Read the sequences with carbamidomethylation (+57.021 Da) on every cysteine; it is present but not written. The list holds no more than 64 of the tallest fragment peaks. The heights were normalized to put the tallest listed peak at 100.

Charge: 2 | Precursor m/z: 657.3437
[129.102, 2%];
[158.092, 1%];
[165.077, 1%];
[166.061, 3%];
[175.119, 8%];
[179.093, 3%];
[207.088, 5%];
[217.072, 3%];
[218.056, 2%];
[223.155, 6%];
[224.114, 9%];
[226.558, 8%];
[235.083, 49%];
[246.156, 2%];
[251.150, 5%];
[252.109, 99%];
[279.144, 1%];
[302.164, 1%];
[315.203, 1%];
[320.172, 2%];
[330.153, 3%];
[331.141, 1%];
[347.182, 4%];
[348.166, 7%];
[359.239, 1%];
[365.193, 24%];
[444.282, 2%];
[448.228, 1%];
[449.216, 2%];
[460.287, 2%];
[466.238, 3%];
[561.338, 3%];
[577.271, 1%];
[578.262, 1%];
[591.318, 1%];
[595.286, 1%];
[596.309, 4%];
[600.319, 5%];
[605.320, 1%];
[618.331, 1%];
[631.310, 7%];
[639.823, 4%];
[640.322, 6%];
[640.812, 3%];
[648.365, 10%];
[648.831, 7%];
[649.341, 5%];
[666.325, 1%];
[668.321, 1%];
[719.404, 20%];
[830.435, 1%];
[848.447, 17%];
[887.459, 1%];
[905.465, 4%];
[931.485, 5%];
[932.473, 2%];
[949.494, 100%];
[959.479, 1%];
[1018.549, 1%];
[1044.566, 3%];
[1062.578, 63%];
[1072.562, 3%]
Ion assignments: 175.119 y(1) +R; 246.156 y(2) +A; 359.239 y(3) +L; 460.287 y(4) +T; 561.338 y(5) +T; 648.365 y(6) +S; 719.404 y(7) +A; 848.447 y(8) +E; 949.494 y(9) +T; 1062.578 y(10) +I; 600.319 y(11)++ +H; 252.109 b(2) +NH; 365.193 b(3) +I; 466.238 b(4) +T; 595.286 b(5) +E; 666.325 b(6) +A; 158.092 y(1)-NH3; 830.435 y(8)-H2O; 931.485 y(9)-H2O; 932.473 y(9)-NH3; 1044.566 y(10)-H2O; 591.318 y(11)-H2O++; 235.083 b(2)-NH3; 347.182 b(3)-H2O; 348.166 b(3)-NH3; 448.228 b(4)-H2O; 449.216 b(4)-NH3; 577.271 b(5)-H2O; 578.262 b(5)-NH3; 224.114 a(2); 648.831 p-NH3++; 223.155 internal HI-CO; 251.150 internal HI
Peptide: NHITEASTTLAR
Certainty: 0.99
Molecular formula: C54H92N18O20
Calculated monoisotopic mass: 1312.6735 Da
Intensity explained: 85%
Bonds covered: 11 of 11
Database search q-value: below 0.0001
Taxon: Fervidobacterium pennivorans

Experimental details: The sample was prepared from Fervidobacterium pennivorans DSM 9078. The sample: strain: DSM 9078; genome: CP003260. Digest: trypsin. Measurements were performed with Orbitrap Exploris 480 as the instrument.